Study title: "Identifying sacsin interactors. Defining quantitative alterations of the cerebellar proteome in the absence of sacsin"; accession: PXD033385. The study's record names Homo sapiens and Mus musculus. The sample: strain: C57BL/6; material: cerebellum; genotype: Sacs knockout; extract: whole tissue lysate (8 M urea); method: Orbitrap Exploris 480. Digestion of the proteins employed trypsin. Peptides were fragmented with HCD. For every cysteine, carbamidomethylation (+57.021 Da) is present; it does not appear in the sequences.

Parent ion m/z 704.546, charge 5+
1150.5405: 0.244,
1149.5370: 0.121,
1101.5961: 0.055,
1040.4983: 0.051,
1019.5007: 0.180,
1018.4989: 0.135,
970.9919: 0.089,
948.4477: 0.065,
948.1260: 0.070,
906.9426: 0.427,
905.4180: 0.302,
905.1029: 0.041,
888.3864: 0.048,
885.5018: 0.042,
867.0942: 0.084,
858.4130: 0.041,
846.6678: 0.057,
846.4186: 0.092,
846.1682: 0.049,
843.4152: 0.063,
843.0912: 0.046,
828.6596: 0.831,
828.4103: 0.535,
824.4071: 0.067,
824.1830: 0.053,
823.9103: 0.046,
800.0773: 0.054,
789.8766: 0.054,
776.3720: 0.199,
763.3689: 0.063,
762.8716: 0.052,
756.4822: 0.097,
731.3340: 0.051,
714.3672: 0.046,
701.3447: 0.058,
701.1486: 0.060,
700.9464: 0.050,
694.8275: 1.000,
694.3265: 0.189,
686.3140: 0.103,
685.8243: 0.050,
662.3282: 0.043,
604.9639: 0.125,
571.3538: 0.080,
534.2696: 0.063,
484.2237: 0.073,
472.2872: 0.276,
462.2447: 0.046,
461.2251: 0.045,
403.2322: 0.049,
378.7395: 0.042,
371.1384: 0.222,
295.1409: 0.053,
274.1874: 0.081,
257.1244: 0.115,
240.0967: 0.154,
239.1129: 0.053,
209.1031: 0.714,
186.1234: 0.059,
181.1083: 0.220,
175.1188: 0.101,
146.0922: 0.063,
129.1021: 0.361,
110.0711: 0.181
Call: HAPGVSKEDAEEQTVKPGPEEAMSEEGKVPLSR
Confidence: 99%
Modified residues: none
Calculated monoisotopic mass: 3517.6995 Da
Cleavages seen: 16 of 32
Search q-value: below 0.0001
Protein match: Microtubule-associated protein 1A (Map1a, Q9QYR6)
Location: 1029-1061
Species: Mus musculus
Identified fragments: [(110.0711, "imm H"), (175.1188, "y1"), (181.1083, "a2"), (209.1031, "b2"), (378.7395, "y7++"), (461.2251, "b9++"), (462.2447, "b5"), (472.2872, "y4"), (571.3538, "y5"), (604.9639, "y17+++"), (700.9464, "prec-H2O^5"), (701.1486, "prec-NH3^5"), (701.3447, "prec-NH3^5 M+1"), (714.3672, "y20+++"), (731.3340, "b14-H2O++"), (789.8766, "b15++"), (800.0773, "y22+++"), (843.0912, "y23+++"), (858.4130, "y16++"), (905.1029, "y25+++"), (906.9426, "y17++"), (948.1260, "y26+++"), (970.9919, "y18++"), (1101.5961, "y10")]
Further peaks fit a co-eluting peptide: QQMLENQMEVR, 2+, precursor 703.33. Ions: b2 257.1244, y2 274.1874, y3 403.2322, y4 534.2696, y5 662.3282, y6 776.3720, y7 905.4180, y8 1018.4989, y9 1149.5370